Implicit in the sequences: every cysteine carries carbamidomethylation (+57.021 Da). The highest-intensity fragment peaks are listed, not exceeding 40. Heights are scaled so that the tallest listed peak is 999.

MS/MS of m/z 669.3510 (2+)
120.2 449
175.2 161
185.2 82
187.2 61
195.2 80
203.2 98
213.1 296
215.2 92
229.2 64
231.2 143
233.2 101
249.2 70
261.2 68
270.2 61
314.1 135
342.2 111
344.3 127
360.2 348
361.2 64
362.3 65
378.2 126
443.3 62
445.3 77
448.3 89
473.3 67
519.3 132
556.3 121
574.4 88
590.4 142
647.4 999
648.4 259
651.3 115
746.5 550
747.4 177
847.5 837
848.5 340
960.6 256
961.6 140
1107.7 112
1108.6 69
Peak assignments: 175.2 is y1 +R, 448.3 is y4 +AMA, 519.3 is y5 +A, 590.4 is y6 +A, 647.4 is y7 +G, 746.5 is y8 +V, 847.5 is y9 +T, 960.6 is y10 +L, 1107.7 is y11 +F, 231.2 is b2 +ET, 378.2 is b3 +F, 229.2 is y2-NH3, 213.1 is b2-H2O, 360.2 is b3-H2O, 473.3 is b4-H2O, 574.4 is b5-H2O, 203.2 is a2, 120.2 is imm(F), 648.4 is y7 M+1, 747.4 is y8 M+1, 848.5 is y9 M+1, 1108.6 is y11 M+1
Leading candidate: ETFLTVGAAAMAR (prob. 99%)
Theoretical neutral mass: 1336.6809 Da; Error: +4.9 ppm; Backbone bonds with an ion: 9 of 12; Organism: Trypanosoma brucei; Precursor neutral mass: 1336.687 Da; Residues whose order the peaks leave open: E1-T2, A10-A12

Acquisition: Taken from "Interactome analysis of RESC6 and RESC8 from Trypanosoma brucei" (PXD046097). Sample species: Trypanosoma brucei. Conditions of this sample: strain: procyclic form 29-13; material: mitochondrial extract; extract: streptavidin pulldown of biotinylated proteins; genotype: RESC8-TurboID, RESC14 RNAi. Digested with trypsin. The measurements used Orbitrap Fusion Lumos as the mass spectrometer and HCD for fragmentation. Fragment tolerance: 0.5 m/z.